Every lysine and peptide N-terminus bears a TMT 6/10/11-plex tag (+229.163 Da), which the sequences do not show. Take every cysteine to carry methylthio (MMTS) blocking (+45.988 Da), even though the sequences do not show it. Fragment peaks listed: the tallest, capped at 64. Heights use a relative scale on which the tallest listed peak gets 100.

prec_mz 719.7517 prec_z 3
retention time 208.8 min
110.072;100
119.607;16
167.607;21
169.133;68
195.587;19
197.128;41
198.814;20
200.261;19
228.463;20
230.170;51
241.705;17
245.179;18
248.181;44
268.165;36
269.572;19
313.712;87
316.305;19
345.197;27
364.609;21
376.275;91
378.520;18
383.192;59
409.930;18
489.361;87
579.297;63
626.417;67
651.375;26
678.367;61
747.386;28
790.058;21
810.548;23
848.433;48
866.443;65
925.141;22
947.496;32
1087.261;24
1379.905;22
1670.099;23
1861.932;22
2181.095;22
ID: DYAVSTVPVADALHLK
How sure: confident
Precursor error: +4.0 ppm; Share of listed intensity explained: 70%; Protein match: Dimethylarginine dimethylaminohydrolase 1 (DDAH1, G1SNI4); Observed mass: 2156.233 Da
Matched peaks: 110.072 H immonium; 169.133 int. VP-CO; 197.128 int. VP; 230.170 tag ion; 245.179 y2(2+); 268.165 int. PVA; 313.712 y3(2+); 345.197 b1; 376.275 y1; 383.192 int. PVAD; 489.361 y2; 579.297 b3; 626.417 y3; 678.367 b4; 747.386 b5-H2O; 810.548 y5; 848.433 b6-H2O; 866.443 b6; 947.496 b7-H2O

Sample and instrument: Source organism: Oryctolagus cuniculus. Experimental condition: strain: New Zealand White; material: left ventricular myocardium; tmt channels: daunorubicin-treated and saline control, 3 animals each. The protease here was trypsin. Data were collected with HCD fragmentation on Q Exactive.